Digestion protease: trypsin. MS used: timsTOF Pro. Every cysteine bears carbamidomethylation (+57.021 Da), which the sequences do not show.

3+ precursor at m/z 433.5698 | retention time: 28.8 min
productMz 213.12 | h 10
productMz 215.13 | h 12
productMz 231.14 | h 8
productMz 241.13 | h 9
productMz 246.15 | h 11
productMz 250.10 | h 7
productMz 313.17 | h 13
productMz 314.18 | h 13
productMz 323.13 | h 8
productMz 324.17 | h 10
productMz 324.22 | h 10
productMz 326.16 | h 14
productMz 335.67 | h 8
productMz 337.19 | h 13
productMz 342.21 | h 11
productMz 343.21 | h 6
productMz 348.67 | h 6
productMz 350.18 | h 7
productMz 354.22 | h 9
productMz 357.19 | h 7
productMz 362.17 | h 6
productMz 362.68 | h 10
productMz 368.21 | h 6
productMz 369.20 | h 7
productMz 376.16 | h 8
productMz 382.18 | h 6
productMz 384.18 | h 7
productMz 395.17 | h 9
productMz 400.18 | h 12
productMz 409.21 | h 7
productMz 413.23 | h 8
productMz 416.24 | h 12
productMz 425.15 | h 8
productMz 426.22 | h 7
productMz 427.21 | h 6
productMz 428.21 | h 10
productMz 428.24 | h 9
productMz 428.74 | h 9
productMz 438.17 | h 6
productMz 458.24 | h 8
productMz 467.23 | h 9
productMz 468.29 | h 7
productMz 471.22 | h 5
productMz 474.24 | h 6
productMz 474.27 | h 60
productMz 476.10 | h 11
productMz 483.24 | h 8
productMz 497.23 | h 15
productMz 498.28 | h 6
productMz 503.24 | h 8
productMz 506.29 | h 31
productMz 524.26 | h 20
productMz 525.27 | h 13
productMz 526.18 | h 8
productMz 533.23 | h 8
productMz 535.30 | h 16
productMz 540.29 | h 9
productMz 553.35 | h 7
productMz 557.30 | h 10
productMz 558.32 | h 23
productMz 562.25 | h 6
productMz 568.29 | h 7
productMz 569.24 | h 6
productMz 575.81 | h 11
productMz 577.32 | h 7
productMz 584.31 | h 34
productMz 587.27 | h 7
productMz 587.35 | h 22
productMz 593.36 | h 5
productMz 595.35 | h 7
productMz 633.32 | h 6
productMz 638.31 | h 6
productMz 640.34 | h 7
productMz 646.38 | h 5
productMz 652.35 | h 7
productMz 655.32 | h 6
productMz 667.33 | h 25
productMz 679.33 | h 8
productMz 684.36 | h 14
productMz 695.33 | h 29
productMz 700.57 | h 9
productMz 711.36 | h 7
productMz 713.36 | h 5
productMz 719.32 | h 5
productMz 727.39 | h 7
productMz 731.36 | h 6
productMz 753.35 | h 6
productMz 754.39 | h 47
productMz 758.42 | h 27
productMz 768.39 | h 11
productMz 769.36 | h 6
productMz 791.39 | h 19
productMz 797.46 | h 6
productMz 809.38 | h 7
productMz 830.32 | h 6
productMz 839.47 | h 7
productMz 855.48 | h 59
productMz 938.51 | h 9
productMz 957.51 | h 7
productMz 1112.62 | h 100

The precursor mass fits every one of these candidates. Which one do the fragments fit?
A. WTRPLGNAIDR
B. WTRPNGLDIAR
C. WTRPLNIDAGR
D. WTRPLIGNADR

WTRPNGLDIAR, labeled B. In terms of matched b and y ions, the counts are 7 for A, 10 for B, 5 for C and 6 for D.

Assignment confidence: very high
Ion assignments: 246.15 [y_2], 474.27 [y_4], 587.35 [y_5], 758.42 [y_7], 855.48 [y_8], 428.24 [y_8 2+], 506.29 [y_9 2+], 1112.62 [y_10], 655.32 [b_5], 413.23 [b_7 2+], 342.21 [y_3-NH3], 314.18 [y_6-NH3 2+], 426.22 [b_3-H2O], 427.21 [b_3-NH3], 524.26 [b_4-NH3], 638.31 [b_5-NH3], 695.33 [b_6-NH3], 416.24 [a_3], 368.21 [int. RPN], 400.18 [int. NGLD], 428.74 [y_8 2+ isotope]